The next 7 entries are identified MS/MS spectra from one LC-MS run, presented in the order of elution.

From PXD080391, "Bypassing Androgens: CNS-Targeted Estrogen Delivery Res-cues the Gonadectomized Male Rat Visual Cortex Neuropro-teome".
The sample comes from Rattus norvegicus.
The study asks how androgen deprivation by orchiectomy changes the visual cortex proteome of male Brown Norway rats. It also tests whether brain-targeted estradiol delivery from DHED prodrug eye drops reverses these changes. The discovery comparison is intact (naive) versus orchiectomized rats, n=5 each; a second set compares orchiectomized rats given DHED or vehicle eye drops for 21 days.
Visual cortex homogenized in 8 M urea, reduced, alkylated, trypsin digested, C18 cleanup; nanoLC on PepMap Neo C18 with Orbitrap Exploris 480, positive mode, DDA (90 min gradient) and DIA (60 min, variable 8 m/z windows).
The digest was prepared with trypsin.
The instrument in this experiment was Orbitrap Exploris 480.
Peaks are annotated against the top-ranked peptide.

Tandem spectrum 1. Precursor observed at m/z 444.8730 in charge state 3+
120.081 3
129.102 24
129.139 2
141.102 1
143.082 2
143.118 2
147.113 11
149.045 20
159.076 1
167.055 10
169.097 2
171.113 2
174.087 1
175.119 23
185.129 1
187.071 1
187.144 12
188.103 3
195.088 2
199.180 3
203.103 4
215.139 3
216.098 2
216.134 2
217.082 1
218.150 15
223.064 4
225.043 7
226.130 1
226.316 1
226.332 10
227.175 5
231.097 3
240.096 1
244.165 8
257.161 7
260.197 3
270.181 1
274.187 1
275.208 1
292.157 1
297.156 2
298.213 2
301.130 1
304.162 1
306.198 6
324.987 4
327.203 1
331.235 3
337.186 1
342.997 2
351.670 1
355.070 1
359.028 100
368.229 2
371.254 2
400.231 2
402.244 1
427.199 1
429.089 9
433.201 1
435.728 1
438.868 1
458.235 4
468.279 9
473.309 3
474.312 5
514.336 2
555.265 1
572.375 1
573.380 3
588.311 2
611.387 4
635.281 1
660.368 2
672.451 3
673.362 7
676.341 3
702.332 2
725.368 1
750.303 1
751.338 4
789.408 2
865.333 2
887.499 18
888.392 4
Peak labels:
ion	m/z
y1+ +R	175.119
y3+ +HR	468.279
y4++ +D	292.157
b5+	635.281
b6+ +D	750.303
b7+ +D	865.333
y3-NH3++	226.130
p-H2O+++	438.868
F immonium	120.081
Proposed peptide: TRFDDDDHRR
P(correct): 90%
Next best: nothing close

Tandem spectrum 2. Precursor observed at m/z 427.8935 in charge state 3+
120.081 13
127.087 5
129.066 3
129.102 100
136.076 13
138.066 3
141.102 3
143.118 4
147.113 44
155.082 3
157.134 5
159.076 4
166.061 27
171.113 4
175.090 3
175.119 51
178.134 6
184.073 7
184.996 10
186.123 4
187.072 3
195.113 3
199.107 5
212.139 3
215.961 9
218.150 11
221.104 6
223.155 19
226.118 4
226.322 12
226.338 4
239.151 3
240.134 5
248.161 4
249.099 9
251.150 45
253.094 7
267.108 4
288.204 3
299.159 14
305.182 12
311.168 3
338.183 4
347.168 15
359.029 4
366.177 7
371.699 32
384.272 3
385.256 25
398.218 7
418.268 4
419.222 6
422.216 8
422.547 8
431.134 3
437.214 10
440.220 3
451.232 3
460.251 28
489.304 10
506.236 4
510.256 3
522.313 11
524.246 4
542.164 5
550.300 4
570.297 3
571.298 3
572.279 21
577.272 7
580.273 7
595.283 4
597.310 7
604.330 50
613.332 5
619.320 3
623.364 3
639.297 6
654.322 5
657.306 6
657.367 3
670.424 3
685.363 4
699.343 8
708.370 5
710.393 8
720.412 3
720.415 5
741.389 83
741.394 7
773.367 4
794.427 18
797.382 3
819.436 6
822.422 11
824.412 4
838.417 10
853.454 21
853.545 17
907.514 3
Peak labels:
ion	m/z
y1+ +R	175.119
y3+ +GD	347.168
y4+ +L	460.251
y5+ +H	597.310
y5++	299.159
y6+ +L	710.393
b5+	572.279
b6+ +L	685.363
b7+ +H	822.422
a6+	657.367
a7+	794.427
p-NH3+++	422.216
p-NH3+++ M+1	422.547
Proposed peptide: RGDKDLHLGDR
P(correct): 99%
Next best: nothing close
Probable second peptide in the scan: LHDALSAK, charge 2, m/z 427.74; its peaks: y1+ 147.113, y2+ 218.150, b2+ 251.150, y3+ 305.182, b3+ 366.177, y4+ 418.268, b4+ 437.214, y5+ 489.304, b5+ 550.300, y6+ 604.330, b7+ 708.370, y7+ 741.389

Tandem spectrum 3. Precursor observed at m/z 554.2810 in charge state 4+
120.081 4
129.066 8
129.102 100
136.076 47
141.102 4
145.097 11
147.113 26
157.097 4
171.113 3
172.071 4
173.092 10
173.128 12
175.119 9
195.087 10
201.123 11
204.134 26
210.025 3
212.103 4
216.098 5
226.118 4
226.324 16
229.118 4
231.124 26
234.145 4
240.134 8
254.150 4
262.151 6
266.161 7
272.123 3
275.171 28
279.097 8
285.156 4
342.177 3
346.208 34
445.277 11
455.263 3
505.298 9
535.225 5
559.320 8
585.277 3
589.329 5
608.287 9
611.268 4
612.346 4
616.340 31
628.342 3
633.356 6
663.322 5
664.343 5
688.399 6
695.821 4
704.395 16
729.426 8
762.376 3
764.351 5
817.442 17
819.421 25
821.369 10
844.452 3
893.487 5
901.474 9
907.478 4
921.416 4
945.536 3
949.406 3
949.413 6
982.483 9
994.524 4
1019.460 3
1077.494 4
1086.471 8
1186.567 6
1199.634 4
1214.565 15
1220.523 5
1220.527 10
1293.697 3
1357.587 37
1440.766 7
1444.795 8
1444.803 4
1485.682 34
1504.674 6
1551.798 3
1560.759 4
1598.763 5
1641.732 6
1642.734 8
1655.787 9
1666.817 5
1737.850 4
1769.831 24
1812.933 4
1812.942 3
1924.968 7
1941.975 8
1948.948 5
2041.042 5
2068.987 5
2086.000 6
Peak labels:
ion	m/z
y1+ +K	147.113
y2+ +G	204.134
y3+ +A	275.171
y4+ +A	346.208
y5+ +V	445.277
y6+ +N	559.320
y7+ +G	616.340
y8+ +L	729.426
y9+ +D	844.452
y10+ +G	901.474
y13+ +RHV	1293.697
y15+ +EE	1551.798
y16+ +D	1666.817
y17+ +A	1737.850
y20+ +GGP	1948.948
y21+ +H	2086.000
b2+ +KH	266.161
b7+	663.322
b11+	1214.565
b14+ +VGD	1485.682
b15+ +L	1598.763
b16+ +G	1655.787
b17+ +N	1769.831
y1-H2O+	129.102
y21-NH3+	2068.987
a11+	1186.567
internal GGP	212.103
internal GPA	226.118
internal VGD	272.123
internal LGN	285.156
internal GNVA	342.177
Proposed peptide: KHGGPADEERHVGDLGNVAAGK
P(correct): 99%
Next best: nothing close

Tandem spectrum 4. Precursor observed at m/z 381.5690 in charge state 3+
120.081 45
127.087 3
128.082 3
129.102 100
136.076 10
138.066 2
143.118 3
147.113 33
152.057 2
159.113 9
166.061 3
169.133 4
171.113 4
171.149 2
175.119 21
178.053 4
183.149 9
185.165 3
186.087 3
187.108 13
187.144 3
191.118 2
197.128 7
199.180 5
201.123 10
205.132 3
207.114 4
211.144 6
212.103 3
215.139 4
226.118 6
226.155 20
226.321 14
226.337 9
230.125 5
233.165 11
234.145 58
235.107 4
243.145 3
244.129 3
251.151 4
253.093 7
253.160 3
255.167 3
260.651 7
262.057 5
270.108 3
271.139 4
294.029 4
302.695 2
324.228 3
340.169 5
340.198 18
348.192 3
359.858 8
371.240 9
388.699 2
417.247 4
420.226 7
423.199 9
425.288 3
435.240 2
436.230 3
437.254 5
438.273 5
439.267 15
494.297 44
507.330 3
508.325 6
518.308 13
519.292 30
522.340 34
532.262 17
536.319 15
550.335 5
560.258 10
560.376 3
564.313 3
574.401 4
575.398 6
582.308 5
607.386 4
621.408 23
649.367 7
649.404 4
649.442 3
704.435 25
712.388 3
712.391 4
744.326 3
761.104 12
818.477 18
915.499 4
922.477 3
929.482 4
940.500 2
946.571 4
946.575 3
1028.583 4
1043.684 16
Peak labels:
ion	m/z
y1+ +K	147.113
y2+ +S	234.145
y4+ +IF	494.297
y5+ +I	607.386
y6+ +P	704.435
y7+ +N	818.477
y8+ +K	946.571
b2+ +VP	197.128
b4+ +KN	439.267
b5+ +P	536.319
b6+ +I	649.404
y1-H2O+	129.102
b5-H2O+	518.308
b5-NH3+	519.292
a2+	169.133
a5+	508.325
a6+	621.408
internal PII	324.228
internal PKN	340.198
internal IFS	348.192
internal PKNP	437.254
internal NPII	438.273
internal PKNPI	550.335
F immonium	120.081
Proposed peptide: VPKNPIIFSK
P(correct): 99%
Next best: nothing close

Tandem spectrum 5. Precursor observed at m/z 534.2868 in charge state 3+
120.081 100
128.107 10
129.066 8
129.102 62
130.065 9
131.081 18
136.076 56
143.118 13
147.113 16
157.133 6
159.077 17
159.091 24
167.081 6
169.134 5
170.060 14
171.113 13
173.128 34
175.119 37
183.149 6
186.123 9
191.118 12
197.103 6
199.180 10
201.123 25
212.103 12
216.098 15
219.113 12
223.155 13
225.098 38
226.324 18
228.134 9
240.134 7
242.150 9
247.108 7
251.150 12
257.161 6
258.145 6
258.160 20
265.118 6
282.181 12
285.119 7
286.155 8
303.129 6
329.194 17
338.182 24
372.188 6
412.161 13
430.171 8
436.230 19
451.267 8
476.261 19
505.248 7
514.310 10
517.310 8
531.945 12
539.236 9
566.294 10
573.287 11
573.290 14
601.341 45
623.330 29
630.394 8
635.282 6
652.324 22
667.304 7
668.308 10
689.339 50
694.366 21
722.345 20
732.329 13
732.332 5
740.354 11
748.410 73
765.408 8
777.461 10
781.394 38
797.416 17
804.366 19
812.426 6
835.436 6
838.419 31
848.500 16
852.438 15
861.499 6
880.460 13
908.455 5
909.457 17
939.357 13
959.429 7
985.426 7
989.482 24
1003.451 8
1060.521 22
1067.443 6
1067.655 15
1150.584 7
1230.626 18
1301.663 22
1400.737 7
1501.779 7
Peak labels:
ion	m/z
y1+ +K	147.113
y4+ +NRP	514.310
y5+ +S	601.341
y6+ +F	748.410
y7+ +I	861.499
y10+ +DSS	1150.584
b2+ +SH	225.098
b3+ +I	338.182
b4+ +L	451.267
b5+ +D	566.294
b7+ +SS	740.354
y1-H2O+	129.102
y11-H2O++	623.330
b7-H2O+	722.345
b8-H2O+	835.436
a2+	197.103
internal FSNR	505.248
F immonium	120.081
Proposed peptide: SHILDSSIFSNRPK
P(correct): 99%
Next best: nothing close

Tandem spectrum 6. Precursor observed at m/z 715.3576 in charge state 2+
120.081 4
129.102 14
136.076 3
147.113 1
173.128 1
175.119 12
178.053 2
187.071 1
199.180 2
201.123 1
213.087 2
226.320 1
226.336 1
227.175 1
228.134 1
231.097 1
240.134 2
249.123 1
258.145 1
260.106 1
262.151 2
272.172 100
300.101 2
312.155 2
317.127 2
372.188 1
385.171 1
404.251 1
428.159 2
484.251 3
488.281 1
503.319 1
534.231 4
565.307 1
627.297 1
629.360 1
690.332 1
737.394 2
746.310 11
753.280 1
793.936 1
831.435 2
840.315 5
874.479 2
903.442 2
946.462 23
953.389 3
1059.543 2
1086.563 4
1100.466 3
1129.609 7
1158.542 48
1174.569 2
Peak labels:
ion	m/z
y1+ +R	175.119
y2+ +P	272.172
y4+ +PD	484.251
b2+ +LI	227.175
b7+	831.435
b8+ +D	946.462
b10+ +PD	1158.542
a2+	199.180
internal AD	187.071
internal DP	213.087
internal DFRD	534.231
F immonium	120.081
Proposed peptide: LIADFRDDPDPR
P(correct): 85%
Next best: nothing close

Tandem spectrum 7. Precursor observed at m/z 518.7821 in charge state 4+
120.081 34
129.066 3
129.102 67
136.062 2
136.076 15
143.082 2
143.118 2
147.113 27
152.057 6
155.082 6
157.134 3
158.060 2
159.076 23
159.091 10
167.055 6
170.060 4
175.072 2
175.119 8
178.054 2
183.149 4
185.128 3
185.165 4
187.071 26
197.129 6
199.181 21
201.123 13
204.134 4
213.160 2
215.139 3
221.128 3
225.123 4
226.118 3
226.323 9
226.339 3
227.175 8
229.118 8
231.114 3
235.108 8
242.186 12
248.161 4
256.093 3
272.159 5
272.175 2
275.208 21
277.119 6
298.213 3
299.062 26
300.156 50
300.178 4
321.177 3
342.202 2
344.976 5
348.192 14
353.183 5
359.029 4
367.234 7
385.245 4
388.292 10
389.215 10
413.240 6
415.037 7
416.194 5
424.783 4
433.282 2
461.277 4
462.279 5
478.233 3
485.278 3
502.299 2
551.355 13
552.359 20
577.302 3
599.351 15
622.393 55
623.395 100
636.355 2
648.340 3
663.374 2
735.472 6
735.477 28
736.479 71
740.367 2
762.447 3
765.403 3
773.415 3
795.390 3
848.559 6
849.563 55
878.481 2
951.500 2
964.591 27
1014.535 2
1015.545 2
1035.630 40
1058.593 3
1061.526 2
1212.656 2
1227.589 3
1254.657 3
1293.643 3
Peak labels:
ion	m/z
y1+ +K	147.113
y2+ +G	204.134
y5+ +GGA	389.215
y6+ +L	502.299
y7+ +P	599.351
y7++	300.178
y11+	1014.535
b2++ +KK	129.102
b7+	773.415
b10+ +ITA	1058.593
b12+ +PG	1212.656
F immonium	120.081
y11+ M+1	1015.545
Proposed peptide: KKSQSVDITAPGFNPLGGAGK
P(correct): 90%
Next best: nothing close
Probable second peptide in the scan: ADLIAYLKK, charge 2, m/z 517.82; its peaks: b2+ 187.071, y2+ 275.208, b3+ 300.156, y3+ 388.292, b4+ 413.240, y4+ 551.355, y5+ 622.393, y6+ 735.477, y7+ 848.559